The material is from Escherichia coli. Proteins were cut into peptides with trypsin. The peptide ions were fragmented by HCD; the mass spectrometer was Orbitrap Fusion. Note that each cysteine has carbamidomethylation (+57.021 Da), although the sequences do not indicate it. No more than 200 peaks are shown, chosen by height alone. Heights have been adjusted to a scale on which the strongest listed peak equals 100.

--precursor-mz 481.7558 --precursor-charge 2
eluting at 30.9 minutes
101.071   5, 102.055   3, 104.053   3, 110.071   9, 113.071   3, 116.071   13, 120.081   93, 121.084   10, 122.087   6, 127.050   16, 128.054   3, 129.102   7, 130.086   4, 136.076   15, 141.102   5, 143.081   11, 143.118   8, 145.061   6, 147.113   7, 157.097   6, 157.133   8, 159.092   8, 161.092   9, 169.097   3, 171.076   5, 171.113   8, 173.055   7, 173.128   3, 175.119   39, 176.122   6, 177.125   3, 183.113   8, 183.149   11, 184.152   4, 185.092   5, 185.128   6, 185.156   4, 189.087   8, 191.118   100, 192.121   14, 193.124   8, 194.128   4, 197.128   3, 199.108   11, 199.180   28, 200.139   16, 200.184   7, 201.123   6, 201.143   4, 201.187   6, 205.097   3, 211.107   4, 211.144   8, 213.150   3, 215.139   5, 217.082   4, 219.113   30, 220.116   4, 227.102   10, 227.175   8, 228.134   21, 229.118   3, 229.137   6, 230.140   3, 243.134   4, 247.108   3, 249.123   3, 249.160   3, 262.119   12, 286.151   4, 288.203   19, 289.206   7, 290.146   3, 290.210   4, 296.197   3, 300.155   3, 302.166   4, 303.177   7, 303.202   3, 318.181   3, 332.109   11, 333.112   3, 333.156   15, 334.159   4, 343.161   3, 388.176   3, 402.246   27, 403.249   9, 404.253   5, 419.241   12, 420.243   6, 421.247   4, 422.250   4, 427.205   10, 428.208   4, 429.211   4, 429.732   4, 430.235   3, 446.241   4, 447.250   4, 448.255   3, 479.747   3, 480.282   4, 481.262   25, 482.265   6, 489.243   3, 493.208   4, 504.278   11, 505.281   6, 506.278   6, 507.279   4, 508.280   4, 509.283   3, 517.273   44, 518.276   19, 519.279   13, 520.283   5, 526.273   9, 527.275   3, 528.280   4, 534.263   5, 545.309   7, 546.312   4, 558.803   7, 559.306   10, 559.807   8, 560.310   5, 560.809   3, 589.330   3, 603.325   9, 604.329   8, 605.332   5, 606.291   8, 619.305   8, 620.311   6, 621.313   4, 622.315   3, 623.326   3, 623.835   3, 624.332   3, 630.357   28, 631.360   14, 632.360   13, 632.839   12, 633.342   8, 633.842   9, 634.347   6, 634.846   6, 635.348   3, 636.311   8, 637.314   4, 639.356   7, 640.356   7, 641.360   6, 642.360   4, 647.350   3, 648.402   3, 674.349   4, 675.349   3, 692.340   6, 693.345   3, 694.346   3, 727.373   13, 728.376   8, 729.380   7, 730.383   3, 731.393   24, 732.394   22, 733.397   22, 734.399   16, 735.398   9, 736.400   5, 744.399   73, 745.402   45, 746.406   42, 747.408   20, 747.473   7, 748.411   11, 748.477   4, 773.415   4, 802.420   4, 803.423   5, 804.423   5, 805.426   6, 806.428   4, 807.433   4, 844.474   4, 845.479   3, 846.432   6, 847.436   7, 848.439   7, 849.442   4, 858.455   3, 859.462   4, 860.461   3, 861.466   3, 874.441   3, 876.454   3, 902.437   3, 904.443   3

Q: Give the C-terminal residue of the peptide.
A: R, arginine.

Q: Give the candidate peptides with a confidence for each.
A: AFNLDVQR
How sure: very high

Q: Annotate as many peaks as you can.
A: immonium Q (101.071); immonium F (120.081); immonium F isotope (121.084); y1 (175.119); y1 isotope (176.122); a2 (191.118); a2 isotope (192.121); int. NL-CO (200.139); int. LD-CO (201.123); int. NL-CO isotope (201.143); b2 (219.113); b2 isotope (220.116); int. NL (228.134); int. LD (229.118); int. NL isotope (229.137); int. FN (262.119); y2-NH3 (286.151); y2 (303.177); b3 (333.156); b3 isotope (334.159); int. NLD (343.161); y3 (402.246); y3 isotope (403.249); y3 2nd isotope (404.253); b4 (446.241); y4 (517.273); y4 isotope (518.276); y4 2nd isotope (519.279); y4 3rd isotope (520.283); y5 (630.357); y5 isotope (631.360); y6-NH3 (727.373); y6-NH3 isotope (728.376); y6-NH3 2nd isotope (729.380); y6-NH3 3rd isotope (730.383); y6 (744.399); y6 isotope (745.402); y6 2nd isotope (746.406); y6 3rd isotope (747.408); y7-NH3 (874.441)

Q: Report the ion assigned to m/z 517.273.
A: Ion: y4. m/z: 517.273. Corresponds to the last 4 residues (DVQR), charge 1+.

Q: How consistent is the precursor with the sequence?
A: The calculated m/z comes out at 481.7563, for an error of -1.1 ppm.